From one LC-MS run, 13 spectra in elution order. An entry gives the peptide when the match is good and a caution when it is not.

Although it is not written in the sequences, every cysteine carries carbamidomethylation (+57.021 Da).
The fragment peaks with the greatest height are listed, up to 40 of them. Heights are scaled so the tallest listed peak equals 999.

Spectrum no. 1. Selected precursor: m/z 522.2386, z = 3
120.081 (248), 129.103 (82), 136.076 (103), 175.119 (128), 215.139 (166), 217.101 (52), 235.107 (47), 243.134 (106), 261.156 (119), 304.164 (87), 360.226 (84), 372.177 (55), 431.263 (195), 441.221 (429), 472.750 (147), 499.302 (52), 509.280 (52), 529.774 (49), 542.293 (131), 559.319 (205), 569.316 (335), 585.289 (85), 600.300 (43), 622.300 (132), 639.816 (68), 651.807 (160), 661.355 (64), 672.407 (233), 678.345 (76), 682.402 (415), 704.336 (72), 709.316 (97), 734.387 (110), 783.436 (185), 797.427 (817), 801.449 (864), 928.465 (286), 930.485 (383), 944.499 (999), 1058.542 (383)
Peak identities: 175.119 [y1]; 304.164 [y2]; 441.221 [y3]; 569.316 [y4]; 682.402 [y5]; 797.427 [y6]; 944.499 [y7]; 472.750 [y7++]; 1058.542 [y8]; 529.774 [y8++]; 651.807 [y10++]; 709.316 [y11++]; 585.289 [y9-H2O++]; 235.107 [a2]; 120.081 [immonium F]
Peptide call: FDDENFDLKHER - secure, 99%
Modified residues: none; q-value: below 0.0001; Protein's organism: Toxoplasma gondii
Probable co-eluting peptide: LEELQAVGGK/2 at m/z 522.29, with 243.134 [b2]; 261.156 [y3]; 360.226 [y4]; 372.177 [b3]; 431.263 [y5]; 559.319 [y6]; 672.407 [y7]; 801.449 [y8]; 930.485 [y9]

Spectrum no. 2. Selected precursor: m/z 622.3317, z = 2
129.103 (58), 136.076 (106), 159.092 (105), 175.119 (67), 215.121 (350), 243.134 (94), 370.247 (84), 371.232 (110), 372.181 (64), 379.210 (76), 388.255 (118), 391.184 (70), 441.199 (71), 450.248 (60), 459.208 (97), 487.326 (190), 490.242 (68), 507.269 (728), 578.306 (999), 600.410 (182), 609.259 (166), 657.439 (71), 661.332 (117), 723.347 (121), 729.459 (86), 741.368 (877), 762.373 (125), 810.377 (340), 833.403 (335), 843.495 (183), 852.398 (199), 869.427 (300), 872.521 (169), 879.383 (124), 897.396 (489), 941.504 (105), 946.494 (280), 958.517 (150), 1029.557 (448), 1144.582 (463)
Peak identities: 388.255 [y3]; 487.326 [y4]; 600.410 [y5]; 729.459 [y6]; 843.495 [y7]; 958.517 [y8]; 1029.557 [y9]; 1144.582 [y10]; 129.103 [y1-H2O]; 370.247 [y3-H2O]; 371.232 [y3-NH3]; 941.504 [y8-NH3]
Peptide call: VDADNELVQLK - secure, 99%
Modified residues: none; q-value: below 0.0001; Protein's organism: Toxoplasma gondii

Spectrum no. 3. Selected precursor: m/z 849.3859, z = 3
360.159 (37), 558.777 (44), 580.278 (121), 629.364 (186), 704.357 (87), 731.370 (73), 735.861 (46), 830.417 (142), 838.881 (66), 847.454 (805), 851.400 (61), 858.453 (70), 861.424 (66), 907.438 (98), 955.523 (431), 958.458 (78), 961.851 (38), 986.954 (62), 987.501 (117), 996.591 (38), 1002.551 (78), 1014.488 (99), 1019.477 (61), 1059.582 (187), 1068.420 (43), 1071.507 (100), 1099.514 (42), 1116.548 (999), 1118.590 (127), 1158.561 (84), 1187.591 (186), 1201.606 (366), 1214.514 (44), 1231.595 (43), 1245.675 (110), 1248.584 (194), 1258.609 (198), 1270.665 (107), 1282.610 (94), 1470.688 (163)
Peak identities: 629.364 [y6]; 955.523 [y9]; 1118.590 [y10]; 1068.420 [b9]; 731.370 [y13-NH3++]
Peptide call: VFCNMETGETCVYPTQPSVAQK - uncertain, 60%

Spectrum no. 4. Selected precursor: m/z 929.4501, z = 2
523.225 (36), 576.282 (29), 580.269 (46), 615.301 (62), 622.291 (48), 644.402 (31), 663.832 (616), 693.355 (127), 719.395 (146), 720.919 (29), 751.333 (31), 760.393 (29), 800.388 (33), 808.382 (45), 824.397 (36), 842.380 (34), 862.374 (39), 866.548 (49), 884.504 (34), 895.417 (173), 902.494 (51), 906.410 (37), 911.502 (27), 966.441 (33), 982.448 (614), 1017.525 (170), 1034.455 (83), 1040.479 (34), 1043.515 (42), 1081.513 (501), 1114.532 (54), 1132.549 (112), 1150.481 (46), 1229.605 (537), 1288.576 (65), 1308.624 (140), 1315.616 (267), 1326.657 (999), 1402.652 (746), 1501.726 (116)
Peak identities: 580.269 [y6]; 693.355 [y7]; 808.382 [y8]; 895.417 [y9]; 982.448 [y10]; 1081.513 [y11]; 1315.616 [y13]; 1402.652 [y14]; 1501.726 [y15]
Peptide call: TSAPVSSFVSSDLSSGSSR - secure, 99%
Modified residues: none; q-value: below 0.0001; Protein's organism: Toxoplasma gondii

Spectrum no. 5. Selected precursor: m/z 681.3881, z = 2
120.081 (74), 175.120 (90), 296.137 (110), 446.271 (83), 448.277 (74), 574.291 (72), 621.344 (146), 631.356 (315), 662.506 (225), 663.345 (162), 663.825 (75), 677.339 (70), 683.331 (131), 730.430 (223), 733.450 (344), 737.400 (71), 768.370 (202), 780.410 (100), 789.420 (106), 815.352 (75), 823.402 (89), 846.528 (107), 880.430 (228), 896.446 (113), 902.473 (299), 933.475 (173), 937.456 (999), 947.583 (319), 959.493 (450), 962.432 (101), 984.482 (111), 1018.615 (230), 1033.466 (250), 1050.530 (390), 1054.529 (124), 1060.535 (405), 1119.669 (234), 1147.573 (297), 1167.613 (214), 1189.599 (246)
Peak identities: 448.277 [y4]; 733.450 [y7]; 846.528 [y8]; 947.583 [y9]; 1018.615 [y10]; 1119.669 [y11]
Peptide call: NGATATITALTLSK - probable, 90%
Modified residues: none; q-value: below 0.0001; Protein's organism: Toxoplasma gondii
Probable co-eluting peptide: DANIQALQETGGDVNAAISR/3 at m/z 681.68, with 175.120 [y1]; 446.271 [y4]; 631.356 [y6]; 902.473 [y9]; 959.493 [y10]; 1060.535 [y11]

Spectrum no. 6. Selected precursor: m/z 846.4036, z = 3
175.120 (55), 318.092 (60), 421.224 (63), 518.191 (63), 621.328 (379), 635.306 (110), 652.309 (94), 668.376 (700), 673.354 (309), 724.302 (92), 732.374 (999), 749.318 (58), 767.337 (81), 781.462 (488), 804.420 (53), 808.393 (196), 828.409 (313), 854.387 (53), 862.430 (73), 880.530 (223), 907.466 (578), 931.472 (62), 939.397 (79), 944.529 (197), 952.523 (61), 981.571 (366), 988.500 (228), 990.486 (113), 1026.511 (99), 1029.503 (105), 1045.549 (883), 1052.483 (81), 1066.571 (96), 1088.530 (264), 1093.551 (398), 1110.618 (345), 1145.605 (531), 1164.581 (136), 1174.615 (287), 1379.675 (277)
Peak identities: 673.354 [y7]; 907.466 [y9]; 1093.551 [y10]; 1164.581 [y11]; 1379.675 [y13]; 318.092 [b3]
Peptide call: SDDAESAGVVNLNTAWPHPASAAEK - probable, 90%
Modified residues: none; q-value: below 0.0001; Protein's organism: Toxoplasma gondii

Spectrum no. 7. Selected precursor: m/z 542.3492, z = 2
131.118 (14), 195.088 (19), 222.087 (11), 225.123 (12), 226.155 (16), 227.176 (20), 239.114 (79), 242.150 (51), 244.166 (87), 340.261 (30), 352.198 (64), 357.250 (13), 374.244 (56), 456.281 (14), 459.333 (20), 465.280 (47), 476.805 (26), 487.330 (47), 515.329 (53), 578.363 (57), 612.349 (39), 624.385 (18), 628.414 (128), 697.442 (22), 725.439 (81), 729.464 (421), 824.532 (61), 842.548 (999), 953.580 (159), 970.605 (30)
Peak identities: 515.329 [y4]; 628.414 [y5]; 729.464 [y6]; 842.548 [y7]; 970.605 [y8]; 242.150 [b2]; 456.281 [b4]; 824.532 [y7-H2O]; 953.580 [y8-NH3]; 476.805 [y8-H2O++]; 225.123 [b2-NH3]
Peptide call: LQLTLQVIR - secure, 99%
Modified residues: none; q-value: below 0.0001; Protein's organism: Toxoplasma gondii
Probable co-eluting peptide: THILLFLPK/2 at m/z 541.34, with 239.114 [b2]; 244.166 [y2]; 352.198 [b3]; 357.250 [y3]; 465.280 [b4]; 578.363 [b5]; 725.439 [b6]

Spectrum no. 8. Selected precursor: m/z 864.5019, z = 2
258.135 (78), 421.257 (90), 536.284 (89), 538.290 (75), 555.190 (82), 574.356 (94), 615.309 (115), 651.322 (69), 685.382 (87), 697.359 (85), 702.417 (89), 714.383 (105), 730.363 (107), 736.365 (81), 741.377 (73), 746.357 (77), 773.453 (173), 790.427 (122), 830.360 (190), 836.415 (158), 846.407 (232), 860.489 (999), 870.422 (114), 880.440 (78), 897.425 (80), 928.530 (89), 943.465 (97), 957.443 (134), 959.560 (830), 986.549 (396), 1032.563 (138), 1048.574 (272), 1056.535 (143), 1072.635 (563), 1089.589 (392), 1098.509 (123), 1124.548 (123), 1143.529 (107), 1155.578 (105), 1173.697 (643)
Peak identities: 574.356 [y5]; 702.417 [y6]; 773.453 [y7]; 860.489 [y8]; 959.560 [y9]; 1072.635 [y10]; 1173.697 [y11]; 685.382 [y6-NH3]; 538.290 [b5-NH3]
Peptide call: ALLEQTLVSAQSQIVK - probable, 90%
Modified residues: none; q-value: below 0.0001

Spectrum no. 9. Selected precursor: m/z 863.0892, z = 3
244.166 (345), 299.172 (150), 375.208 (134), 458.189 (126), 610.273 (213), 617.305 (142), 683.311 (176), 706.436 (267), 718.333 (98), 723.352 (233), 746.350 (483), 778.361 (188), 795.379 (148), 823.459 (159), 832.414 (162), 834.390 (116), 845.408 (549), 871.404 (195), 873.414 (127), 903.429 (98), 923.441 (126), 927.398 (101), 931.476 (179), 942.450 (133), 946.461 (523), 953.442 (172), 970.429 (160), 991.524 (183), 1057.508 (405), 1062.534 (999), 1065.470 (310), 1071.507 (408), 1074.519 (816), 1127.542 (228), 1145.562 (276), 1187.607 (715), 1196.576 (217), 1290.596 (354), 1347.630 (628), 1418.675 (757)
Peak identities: 244.166 [y2]; 375.208 [y3]; 617.305 [y6]; 746.350 [y7]; 845.408 [y8]; 946.461 [y9]; 1074.519 [y10]; 1187.607 [y11]; 1347.630 [y12]; 1418.675 [y13]; 778.361 [y14++]; 299.172 [b3]; 1071.507 [b19++]; 1057.508 [y10-NH3]; 834.390 [y15-NH3++]
Peptide call: LGQFCLALEHACIQTVENGAMPK - secure, 99%
Modified residues: only the fixed ones; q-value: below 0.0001

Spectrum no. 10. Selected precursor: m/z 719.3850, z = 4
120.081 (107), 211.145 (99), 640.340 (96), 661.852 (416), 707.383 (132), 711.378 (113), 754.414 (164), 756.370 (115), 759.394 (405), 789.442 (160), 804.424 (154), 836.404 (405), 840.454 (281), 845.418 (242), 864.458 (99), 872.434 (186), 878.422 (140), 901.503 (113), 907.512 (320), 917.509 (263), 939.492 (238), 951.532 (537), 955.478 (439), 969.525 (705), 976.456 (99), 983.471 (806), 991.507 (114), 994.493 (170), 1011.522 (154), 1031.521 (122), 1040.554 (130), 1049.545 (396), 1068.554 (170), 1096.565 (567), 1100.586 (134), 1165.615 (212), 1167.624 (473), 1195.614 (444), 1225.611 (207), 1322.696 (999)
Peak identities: 759.394 [y6]; 969.525 [y8]; 1040.554 [y9]; 1322.696 [y13]; 661.852 [y13++]; 840.454 [y16++]; 836.404 [b9]; 983.471 [b10]; 1096.565 [b11]; 1195.614 [b12]; 955.478 [a10]; 1068.554 [a11]; 1167.624 [a12]; 211.145 [int(PL)]; 120.081 [immonium F]
Peptide call: GAGPRPEGNFLVPLFPGGAAPLPEKEEK - probable, 90%
Modified residues: none; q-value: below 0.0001

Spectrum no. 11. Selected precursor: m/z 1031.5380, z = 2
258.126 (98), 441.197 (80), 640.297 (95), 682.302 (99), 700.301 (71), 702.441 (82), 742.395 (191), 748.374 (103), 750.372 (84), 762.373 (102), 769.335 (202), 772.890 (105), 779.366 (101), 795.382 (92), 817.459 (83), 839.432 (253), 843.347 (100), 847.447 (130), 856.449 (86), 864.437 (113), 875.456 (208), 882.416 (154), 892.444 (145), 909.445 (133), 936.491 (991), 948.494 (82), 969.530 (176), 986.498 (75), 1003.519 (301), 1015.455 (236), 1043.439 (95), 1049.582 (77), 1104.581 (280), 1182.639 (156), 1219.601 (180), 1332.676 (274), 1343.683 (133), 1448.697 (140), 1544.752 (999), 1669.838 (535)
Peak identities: 702.441 [y6]; 817.459 [y7]; 1003.519 [y9]; 1104.581 [y10]; 1219.601 [y11]; 1332.676 [y12]; 1544.752 [y14]; 772.890 [y14++]; 986.498 [y9-NH3]; 441.197 [int(PDLD)]
Peptide call: LGLFSPDLDTGEDSLLLEK - probable, 90%
Modified residues: none; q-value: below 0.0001; Protein's organism: Toxoplasma gondii

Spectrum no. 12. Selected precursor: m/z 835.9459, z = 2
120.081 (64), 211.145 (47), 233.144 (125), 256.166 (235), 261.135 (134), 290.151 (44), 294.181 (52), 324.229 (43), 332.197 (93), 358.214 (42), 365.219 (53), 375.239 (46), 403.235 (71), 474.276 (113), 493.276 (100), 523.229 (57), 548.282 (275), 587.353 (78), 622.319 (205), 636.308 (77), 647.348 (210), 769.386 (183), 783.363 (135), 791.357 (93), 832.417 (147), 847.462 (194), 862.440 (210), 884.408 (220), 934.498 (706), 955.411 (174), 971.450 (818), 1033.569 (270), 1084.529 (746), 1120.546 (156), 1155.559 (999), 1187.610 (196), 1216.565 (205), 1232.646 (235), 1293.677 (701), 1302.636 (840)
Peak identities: 294.181 [y2]; 365.219 [y3]; 493.276 [y4]; 622.319 [y5]; 769.386 [y6]; 884.408 [y7]; 971.450 [y8]; 1084.529 [y9]; 1155.559 [y10]; 1302.636 [y11]; 256.166 [b3]; 587.353 [b6]; 332.197 [int(LFA)]; 120.081 [immonium F]
Peptide call: AAILFALSDFEQAFK - secure, 99%
Modified residues: none; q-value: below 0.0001

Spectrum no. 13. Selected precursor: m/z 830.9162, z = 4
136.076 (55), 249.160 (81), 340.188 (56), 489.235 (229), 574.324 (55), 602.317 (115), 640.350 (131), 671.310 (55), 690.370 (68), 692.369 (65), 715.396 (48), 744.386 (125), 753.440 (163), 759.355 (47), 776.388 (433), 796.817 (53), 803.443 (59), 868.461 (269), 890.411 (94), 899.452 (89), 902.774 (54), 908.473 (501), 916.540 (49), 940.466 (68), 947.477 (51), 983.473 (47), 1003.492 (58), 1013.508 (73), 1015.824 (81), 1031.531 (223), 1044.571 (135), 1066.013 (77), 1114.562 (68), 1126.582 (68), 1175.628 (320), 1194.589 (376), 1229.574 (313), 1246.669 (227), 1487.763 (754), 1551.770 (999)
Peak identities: 690.370 [y6]; 803.443 [y7]; 916.540 [y8]; 1175.628 [y10]; 1246.669 [y11]; 692.369 [y12++]; 908.473 [y16++]; 1015.824 [b27+++]; 899.452 [y16-H2O++]; 1013.508 [y18-H2O++]; 1114.562 [y20-H2O++]; 249.160 [a2]; 340.188 [int(LPE)]; 671.310 [int(PELMAE)]; 136.076 [immonium Y]
Peptide call: YLPELMAEKDSLDPSFTHAMQLLTAEIEK - probable, 90%
Modified residues: none; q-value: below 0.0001; Protein's organism: Homo sapiens
Probable co-eluting peptide: LILPYLDIPLM[+15.9949]YYDLSIQHR/3 at m/z 831.45, with 640.350 [y5]; 753.440 [y6]; 868.461 [y7]; 1031.531 [y8]; 1194.589 [y9]; 1551.770 [y12]

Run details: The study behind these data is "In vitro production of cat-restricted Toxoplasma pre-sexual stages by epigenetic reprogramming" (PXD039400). Species listed for the study: Homo sapiens and Toxoplasma gondii RH. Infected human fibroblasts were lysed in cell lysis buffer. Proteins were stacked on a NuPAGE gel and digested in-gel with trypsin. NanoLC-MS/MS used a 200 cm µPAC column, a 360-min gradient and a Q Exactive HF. Sample conditions: strain: RH AP2XII-1 mAID / AP2XI-2 mAID; material: infected human foreskin fibroblast cells; genotype: AP2XII-1 and AP2XI-2 conditional double knockdown (auxin-inducible degron); treatment: indole-3-acetic acid (AP2 depletion); time: 48 h; medium: DMEM with 10% fetal bovine serum. For digestion, trypsin was used. Mass spectrometer: Q Exactive HF.